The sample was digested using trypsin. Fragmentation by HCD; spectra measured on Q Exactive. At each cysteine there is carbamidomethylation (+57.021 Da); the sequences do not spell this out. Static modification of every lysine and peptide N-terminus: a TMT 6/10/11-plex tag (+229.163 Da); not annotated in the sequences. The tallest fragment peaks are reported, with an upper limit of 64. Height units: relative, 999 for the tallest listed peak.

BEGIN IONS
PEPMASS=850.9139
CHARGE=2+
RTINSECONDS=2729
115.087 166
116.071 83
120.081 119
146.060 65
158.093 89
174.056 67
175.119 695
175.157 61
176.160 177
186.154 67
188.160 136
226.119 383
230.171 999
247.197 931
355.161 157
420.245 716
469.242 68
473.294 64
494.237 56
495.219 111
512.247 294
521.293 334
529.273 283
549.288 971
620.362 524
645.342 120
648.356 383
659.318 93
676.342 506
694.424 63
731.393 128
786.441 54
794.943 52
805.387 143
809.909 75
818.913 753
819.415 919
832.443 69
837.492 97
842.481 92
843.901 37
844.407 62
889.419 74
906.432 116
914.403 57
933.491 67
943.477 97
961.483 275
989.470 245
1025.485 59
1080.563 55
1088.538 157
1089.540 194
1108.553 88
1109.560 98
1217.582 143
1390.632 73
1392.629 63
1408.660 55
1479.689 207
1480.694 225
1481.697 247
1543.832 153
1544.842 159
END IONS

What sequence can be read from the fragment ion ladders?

A precursor at m/z 850.9139 with charge 2+ means a neutral mass of 1699.813 Da.

Stepping through the y ions from the C-terminus, beginning from water plus a proton (19.018):
y1 175.119: +156.101 = R
y(n) 529.273: +354.154 = a stretch of undetermined residues
y(n) 676.342: +147.069 = F
y(n) 805.387: +129.045 = E
y(n) 906.432: +101.045 = T
From the last y ion to the intact peptide (MH+): 794.39 = a stretch of undetermined residues

b ions read from the N-terminal end; the starting point is a proton (1.007):
b1 420.245: +419.238 = W(+3.99) with the terminal +229.16
b2 549.288: +129.043 = E
b3 648.356: +99.068 = V
b(n) 1025.485: +377.129 = a stretch of undetermined residues

b 648.356 plus y 906.432 differs from the neutral mass plus two protons by 147.04 = M(+15.99)

From these steps alone: W(kyn)EVM(ox)TEF<gap 354.154>R.

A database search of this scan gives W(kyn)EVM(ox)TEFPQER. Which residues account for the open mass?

PQE weighs 354.154, for the gap of 354.154.
Its calculated mass is 1699.808 Da, and the precursor gives 1699.813.

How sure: 0.90
Fragment assignments: 230.171 tag ion, 549.288 b2, 819.415 precursor-CH4SO++ iso1, 818.913 precursor-CH4SO++, 420.245 b1, 175.119 y1, 620.362 a3, 676.342 y5, 648.356 b3, 521.293 a2, 512.247 y4-NH3, 529.273 y4, 961.483 b6-CH4SO, 989.470 y8-CH4SO, 1089.540 y9-CH4SO iso1, 1088.538 y9-CH4SO, 355.161 PQE internal, 1217.582 y10-CH4SO, 805.387 y6, 731.393 b4-CH4SO, 120.081 immonium F, 906.432 y7, 1109.560 b7-CH4SO iso1, 659.318 y5-NH3, 158.093 y1-NH3, 1108.553 b7-CH4SO, 832.443 b5-CH4SO, 1025.485 b6